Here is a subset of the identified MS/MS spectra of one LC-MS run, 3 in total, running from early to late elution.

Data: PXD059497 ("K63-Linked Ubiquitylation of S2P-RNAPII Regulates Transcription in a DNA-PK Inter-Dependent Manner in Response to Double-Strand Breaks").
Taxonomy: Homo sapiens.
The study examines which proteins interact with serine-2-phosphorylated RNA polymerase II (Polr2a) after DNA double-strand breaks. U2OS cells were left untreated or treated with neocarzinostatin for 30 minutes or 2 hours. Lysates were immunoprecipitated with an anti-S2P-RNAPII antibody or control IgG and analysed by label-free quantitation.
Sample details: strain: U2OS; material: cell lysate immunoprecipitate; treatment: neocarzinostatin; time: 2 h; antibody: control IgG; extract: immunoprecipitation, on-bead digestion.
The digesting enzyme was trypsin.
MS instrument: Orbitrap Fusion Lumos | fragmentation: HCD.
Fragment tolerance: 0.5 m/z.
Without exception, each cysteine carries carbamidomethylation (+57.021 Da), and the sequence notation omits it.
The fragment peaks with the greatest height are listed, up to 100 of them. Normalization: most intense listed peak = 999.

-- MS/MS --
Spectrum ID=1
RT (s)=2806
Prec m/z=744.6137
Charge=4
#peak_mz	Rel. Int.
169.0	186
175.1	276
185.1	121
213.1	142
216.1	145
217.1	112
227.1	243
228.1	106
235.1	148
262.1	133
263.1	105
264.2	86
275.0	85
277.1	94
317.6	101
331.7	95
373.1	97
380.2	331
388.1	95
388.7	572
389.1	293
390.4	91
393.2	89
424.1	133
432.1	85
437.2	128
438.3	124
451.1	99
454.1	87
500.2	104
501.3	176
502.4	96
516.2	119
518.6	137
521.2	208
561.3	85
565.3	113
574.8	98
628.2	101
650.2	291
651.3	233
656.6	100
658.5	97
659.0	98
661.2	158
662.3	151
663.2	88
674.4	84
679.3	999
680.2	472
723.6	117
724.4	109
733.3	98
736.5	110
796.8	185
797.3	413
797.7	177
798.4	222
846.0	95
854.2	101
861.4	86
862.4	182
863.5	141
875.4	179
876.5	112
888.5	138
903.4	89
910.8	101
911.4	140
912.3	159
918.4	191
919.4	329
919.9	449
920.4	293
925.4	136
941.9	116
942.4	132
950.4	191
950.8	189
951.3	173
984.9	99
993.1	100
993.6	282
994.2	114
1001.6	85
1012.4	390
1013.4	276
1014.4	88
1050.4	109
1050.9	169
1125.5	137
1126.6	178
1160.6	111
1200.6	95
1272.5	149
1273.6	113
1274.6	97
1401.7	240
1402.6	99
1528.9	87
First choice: ELHGQNPVVTPCNKQFLSQFEMQSR via the M+1 peak
Est. probability: 98%
Peak identities: 175.1 [y1]; 262.1 [y2]; 373.1 [y3-NH3]; 380.2 [b3]; 388.7 [b7++]; 437.2 [b4]; 521.2 [y4]; 565.3 [b5]; 650.2 [y5]; 661.2 [b6-H2O]; 679.3 [b6]; 680.2 [b6 13C]; 797.3 [y6]; 875.4 [b8]; 876.5 [b8 13C]; 925.4 [y7]; 950.4 [y15++]; 1012.4 [y8]; 1013.4 [y8 13C]; 1050.9 [y17++]; 1125.5 [y9]; 1272.5 [y10]; 1273.6 [y10 13C]

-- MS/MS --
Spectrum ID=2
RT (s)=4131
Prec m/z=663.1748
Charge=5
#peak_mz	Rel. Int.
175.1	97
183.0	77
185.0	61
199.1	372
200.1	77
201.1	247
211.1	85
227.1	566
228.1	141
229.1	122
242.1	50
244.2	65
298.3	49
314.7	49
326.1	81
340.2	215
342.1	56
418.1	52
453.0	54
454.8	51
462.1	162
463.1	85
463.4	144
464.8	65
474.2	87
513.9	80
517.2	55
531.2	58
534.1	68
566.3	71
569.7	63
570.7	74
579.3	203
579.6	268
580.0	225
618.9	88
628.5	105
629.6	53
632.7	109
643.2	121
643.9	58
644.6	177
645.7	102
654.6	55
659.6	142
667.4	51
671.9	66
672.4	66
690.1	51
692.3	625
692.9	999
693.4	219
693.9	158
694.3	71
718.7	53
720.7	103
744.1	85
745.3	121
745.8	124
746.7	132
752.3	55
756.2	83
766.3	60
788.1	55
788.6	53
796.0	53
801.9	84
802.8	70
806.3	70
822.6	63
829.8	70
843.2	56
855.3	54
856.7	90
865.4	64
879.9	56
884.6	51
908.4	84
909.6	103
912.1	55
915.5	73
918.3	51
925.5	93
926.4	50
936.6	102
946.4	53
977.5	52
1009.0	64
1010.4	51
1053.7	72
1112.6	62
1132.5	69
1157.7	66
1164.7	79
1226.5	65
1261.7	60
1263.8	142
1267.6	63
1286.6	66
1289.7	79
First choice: DIASKKPLLSPIPELPEVPEMTPSIPSIRR via the M+1 peak
Est. probability: 99%
Peak identities: 175.1 [y1]; 201.1 [a2]; 211.1 [b2-H2O]; 463.4 [y8++]; 513.9 [y9++]; 531.2 [y4]; 579.6 [y10++]; 628.5 [y5]; 629.6 [y5 13C]; 632.7 [b12++]; 643.2 [b6]; 659.6 [prec-H2O^5]; 692.9 [y12++]; 745.8 [b14++]; 801.9 [b15++]; 925.5 [y8]; 926.4 [y8 13C]; 1053.7 [b10]; 1157.7 [y10]; 1263.8 [b12]

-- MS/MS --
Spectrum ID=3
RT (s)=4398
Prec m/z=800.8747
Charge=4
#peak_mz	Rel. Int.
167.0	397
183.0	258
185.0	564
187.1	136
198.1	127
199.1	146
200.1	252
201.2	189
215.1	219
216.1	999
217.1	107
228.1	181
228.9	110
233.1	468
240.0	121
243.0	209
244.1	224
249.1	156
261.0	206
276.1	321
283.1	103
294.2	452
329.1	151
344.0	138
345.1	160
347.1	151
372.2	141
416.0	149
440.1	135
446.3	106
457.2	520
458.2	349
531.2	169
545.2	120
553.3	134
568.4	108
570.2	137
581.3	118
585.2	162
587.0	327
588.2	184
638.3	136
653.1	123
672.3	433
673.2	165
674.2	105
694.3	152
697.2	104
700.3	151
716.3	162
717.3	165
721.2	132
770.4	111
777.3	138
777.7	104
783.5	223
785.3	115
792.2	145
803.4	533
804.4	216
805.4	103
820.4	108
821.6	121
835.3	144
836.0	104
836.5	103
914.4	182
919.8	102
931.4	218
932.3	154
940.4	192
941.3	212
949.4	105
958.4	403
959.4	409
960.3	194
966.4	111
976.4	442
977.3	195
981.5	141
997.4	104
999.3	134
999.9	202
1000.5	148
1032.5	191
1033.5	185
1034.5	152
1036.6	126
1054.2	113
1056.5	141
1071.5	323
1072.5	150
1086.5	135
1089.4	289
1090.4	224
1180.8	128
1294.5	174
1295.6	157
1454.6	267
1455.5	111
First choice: EMTNEEKNIITNLSKCDFTQMSQYFK via the M+1 peak
Est. probability: 95%
Peak identities: 233.1 [a2]; 243.0 [b2-H2O]; 261.0 [b2]; 276.1 [y2-H2O]; 294.2 [y2]; 457.2 [y3]; 545.2 [b9++]; 585.2 [y4]; 672.3 [y5]; 673.2 [y5 13C]; 785.3 [y6-H2O]; 803.4 [y6]; 804.4 [y6 13C]; 835.3 [y13++]; 914.4 [y7-NH3]; 931.4 [y7]; 932.3 [y7 13C]; 958.4 [b8-H2O]; 959.4 [b8-NH3]; 960.3 [b8-NH3 13C]; 976.4 [b8]; 977.3 [b8 13C]; 999.9 [y16++]; 1032.5 [y8]; 1056.5 [y17++]; 1071.5 [b9-H2O]; 1072.5 [b9-H2O 13C]; 1089.4 [b9]; 1090.4 [b9 13C]; 1294.5 [y10]; 1295.6 [y10 13C]; 1454.6 [y11]; 1455.5 [y11 13C]